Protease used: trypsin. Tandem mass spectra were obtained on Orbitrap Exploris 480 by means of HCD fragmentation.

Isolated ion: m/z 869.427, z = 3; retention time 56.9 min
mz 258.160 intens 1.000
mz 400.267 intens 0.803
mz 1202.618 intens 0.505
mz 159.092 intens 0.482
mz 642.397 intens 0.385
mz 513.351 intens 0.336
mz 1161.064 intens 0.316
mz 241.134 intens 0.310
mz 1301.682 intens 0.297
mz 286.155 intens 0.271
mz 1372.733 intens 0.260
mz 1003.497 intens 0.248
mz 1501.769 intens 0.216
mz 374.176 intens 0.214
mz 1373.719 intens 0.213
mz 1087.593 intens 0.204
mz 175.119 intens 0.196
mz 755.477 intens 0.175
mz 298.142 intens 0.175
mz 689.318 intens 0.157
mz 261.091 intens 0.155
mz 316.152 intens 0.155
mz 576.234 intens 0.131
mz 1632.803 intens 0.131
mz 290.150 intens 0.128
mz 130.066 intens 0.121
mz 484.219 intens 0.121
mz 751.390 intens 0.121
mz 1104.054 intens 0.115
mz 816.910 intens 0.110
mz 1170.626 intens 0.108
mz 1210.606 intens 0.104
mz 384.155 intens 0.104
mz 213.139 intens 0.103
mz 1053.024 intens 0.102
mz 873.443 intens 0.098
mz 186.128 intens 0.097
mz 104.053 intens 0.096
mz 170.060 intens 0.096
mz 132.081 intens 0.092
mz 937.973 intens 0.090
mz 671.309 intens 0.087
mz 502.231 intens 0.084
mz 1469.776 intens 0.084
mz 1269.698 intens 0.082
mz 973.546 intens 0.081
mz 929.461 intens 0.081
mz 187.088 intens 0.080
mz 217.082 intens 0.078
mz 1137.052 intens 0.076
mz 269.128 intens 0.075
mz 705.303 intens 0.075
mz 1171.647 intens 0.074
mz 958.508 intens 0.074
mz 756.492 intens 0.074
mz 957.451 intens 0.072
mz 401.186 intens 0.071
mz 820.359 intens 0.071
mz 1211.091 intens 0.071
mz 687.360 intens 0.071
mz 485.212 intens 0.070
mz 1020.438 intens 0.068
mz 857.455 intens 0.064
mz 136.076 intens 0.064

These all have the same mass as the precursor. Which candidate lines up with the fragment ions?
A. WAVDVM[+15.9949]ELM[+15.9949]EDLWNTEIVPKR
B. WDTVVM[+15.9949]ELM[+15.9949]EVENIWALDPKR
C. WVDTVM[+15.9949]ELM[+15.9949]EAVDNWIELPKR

Best fit: C
Compare the matched b and y ions: 3 for A, 7 for B and 15 for C.

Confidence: 98%
Explained peaks: a2 = 258.160, y3 = 400.267, W immonium = 159.092, y5 = 642.397, y4 = 513.351, y19(2+) = 1161.064, b2 = 286.155, y16(2+) = 1003.497, y1 = 175.119, y6 = 755.477, internal VDT-H2O = 298.142, internal VDT = 316.152, b4-H2O = 484.219, y9 = 1170.626, y20(2+) = 1210.606, y17(2+) = 1053.024, M immonium = 104.053, b4 = 502.231, y12 = 1469.776, y10 = 1269.698, internal DT = 217.082, b3 = 401.186